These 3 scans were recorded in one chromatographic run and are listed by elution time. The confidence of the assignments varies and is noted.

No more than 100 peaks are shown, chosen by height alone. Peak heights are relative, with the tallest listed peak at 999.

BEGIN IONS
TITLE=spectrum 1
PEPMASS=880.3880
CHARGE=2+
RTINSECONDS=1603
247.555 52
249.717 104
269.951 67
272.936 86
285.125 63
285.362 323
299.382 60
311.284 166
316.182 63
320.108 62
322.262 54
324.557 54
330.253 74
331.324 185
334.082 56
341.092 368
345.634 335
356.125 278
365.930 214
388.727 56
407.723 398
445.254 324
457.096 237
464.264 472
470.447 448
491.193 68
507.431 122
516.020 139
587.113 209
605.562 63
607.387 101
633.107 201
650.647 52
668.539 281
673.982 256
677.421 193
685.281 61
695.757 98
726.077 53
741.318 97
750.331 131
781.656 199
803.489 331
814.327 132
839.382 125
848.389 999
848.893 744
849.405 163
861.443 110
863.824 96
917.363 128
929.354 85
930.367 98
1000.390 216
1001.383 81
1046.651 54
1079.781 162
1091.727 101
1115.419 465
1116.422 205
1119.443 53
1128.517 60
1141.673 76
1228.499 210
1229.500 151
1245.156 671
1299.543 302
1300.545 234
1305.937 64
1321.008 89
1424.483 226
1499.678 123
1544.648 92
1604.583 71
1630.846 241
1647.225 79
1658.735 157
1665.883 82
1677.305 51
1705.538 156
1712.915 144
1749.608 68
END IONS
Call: IM(ox)TVAIDADEDEHQ(deam)R
Conf.: probable
Mods: oxidation on M2 and deamidation on Q14; Explained intensity: 28%; Cleavages seen: 8 of 14; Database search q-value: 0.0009
Fragment annotation:
685.281 → y5
814.327 → y6
929.354 → y7
1000.390 → y8
1115.419 → y9
1228.499 → y10
1299.543 → y11
750.331 → y13^2+
741.318 → y13-H2O^2+
848.389 → prec-CH4SO^2+
848.893 → prec-CH4SO^2+ isotope
1116.422 → y9 isotope
1229.500 → y10 isotope
1300.545 → y11 isotope

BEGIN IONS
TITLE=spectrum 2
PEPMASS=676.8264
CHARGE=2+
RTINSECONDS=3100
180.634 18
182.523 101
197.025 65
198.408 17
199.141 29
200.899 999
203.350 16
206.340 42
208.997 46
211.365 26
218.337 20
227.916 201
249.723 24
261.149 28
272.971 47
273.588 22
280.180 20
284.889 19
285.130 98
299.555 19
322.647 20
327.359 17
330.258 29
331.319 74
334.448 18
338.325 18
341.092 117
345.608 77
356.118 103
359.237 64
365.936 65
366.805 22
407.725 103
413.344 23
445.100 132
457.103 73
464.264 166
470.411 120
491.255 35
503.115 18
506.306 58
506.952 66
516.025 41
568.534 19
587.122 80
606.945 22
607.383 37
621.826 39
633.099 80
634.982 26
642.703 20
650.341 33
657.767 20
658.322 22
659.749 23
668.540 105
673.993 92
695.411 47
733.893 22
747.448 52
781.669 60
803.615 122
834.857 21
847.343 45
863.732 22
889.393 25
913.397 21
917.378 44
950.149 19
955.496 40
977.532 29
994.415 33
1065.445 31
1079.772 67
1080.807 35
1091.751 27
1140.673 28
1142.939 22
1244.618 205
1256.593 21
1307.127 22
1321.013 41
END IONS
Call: unknown

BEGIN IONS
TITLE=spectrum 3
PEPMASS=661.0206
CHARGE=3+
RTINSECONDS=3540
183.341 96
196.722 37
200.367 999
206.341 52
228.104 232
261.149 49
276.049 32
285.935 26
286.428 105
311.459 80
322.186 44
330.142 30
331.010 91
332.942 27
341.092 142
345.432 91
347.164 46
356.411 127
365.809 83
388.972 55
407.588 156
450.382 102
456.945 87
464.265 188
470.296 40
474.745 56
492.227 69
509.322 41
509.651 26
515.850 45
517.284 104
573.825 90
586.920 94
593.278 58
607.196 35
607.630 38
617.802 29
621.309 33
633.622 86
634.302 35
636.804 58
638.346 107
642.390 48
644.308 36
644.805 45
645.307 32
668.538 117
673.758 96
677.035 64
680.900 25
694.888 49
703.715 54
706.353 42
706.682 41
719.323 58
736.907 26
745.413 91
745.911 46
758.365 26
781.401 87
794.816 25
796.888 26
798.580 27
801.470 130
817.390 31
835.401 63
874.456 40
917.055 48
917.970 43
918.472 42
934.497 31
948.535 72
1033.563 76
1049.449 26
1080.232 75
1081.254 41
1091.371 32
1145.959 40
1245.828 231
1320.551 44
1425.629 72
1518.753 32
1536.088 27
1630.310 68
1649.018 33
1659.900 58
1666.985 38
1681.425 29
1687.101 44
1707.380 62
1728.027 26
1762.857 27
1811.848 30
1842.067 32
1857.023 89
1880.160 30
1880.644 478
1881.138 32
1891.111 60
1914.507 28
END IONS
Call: not identified

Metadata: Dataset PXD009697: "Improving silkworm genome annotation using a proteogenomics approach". Sample from Bombyx mori. Protease for the digest: trypsin. Run on LTQ Orbitrap.